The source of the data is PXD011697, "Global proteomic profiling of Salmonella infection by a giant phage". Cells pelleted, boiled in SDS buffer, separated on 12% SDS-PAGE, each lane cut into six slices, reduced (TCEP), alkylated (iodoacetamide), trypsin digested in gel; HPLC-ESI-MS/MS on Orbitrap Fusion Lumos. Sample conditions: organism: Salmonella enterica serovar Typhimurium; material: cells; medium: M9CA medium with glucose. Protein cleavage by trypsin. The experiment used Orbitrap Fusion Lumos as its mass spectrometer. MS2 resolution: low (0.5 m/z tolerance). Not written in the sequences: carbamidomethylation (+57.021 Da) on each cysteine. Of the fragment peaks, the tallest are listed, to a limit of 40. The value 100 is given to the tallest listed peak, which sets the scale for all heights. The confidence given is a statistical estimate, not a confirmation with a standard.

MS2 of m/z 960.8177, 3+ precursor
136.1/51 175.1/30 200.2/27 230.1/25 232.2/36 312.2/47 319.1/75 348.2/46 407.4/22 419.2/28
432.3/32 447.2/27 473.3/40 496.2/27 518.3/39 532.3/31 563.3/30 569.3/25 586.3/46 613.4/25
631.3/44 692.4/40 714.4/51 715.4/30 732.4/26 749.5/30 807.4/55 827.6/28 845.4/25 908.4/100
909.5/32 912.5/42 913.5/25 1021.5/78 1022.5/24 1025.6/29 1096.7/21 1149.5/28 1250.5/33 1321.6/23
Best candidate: VTM[Oxidation]VALTLAQGDETLATQLTDEMLSGR
Posterior probability: 99%
Not ruled out: nothing close
Mods: oxidation on M3; Elemental formula: C120H206N32O45S2; Monoisotopic mass: 2879.4256 Da; Precursor error: +2.0 ppm; Matched intensity: 67%; Cleavages seen: 18 of 26; Observed mass: 2879.431 Da; Stretches of unproven order: V1-M3, A9-L15
Peaks accounted for:
mz,ion
908.4,y8
1021.5,y9
319.1,y3
807.4,y7
714.4,b7-H2O
348.2,b3
631.3,b6
692.4,y6
518.3,b5
232.2,y2
1250.5,y11
432.3,y4
909.5,y8 M+1
563.3,y5
175.1,y1
715.4,b7-H2O M+1
1149.5,y10
419.2,a4
827.6,b8-H2O
447.2,b4
732.4,b7
845.4,b8
613.4,b6-H2O
1022.5,y9 M+1
1321.6,y12